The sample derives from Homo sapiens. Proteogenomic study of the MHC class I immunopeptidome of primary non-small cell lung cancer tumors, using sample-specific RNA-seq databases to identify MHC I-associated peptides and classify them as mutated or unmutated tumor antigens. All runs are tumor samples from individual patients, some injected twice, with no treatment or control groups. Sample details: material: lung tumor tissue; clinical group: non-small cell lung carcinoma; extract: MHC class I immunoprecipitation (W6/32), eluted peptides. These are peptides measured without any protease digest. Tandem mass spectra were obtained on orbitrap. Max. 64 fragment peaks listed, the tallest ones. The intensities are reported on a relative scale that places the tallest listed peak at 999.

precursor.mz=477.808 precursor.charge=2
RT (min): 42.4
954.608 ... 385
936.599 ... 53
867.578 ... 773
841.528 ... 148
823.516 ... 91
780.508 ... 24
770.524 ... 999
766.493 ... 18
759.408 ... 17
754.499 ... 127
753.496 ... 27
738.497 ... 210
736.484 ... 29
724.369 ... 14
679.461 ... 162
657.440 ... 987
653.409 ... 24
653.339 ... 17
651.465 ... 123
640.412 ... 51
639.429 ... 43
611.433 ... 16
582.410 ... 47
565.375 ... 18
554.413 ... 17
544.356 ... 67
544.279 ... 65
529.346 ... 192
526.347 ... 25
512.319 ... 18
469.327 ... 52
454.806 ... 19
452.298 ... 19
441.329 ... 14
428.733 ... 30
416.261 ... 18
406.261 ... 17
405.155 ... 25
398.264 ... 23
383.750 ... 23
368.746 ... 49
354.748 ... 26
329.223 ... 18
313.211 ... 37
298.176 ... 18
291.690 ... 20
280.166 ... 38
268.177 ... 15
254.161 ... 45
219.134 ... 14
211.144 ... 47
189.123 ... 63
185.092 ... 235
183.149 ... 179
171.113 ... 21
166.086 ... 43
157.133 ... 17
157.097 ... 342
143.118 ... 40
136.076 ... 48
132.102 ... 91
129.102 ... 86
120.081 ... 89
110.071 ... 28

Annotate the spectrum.
132.102 = y1 +L | 189.123 = y2 +G | 529.346 = y5 +RAL | 657.440 = y6 +K | 329.223 = y6++ | 770.524 = y7 +I | 867.578 = y8 +P | 185.092 = b2 +SP | 298.176 = b3 +I | 291.690 = b5++ +KR | 653.409 = b6 +A | 766.493 = b7 +L | 383.750 = b7++ | 823.516 = b8 +G | 171.113 = y2-H2O | 512.319 = y5-NH3 | 640.412 = y6-NH3 | 753.496 = y7-NH3 | 280.166 = b3-H2O | 157.097 = a2 | 738.497 = a7 | 954.608 = precursor | 183.149 = internal PI-CO | 211.144 = internal PI | 469.327 = internal IKRA | 679.461 = internal PIKRAL

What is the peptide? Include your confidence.
SPIKRALGL, confident

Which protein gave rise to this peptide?
Probable E3 ubiquitin-protein ligase HERC1 (HERC1, Q15751), residues 2578 to 2586.

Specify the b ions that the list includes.
b2, b3, b5, b6, b7 and b8.

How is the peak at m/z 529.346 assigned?
What appears at m/z 529.346 is y5, namely the last 5 residues (RALGL), charge 1+.

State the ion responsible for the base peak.
Ion: y7. m/z: 770.524. Corresponds to the last 7 residues (IKRALGL), charge 1+.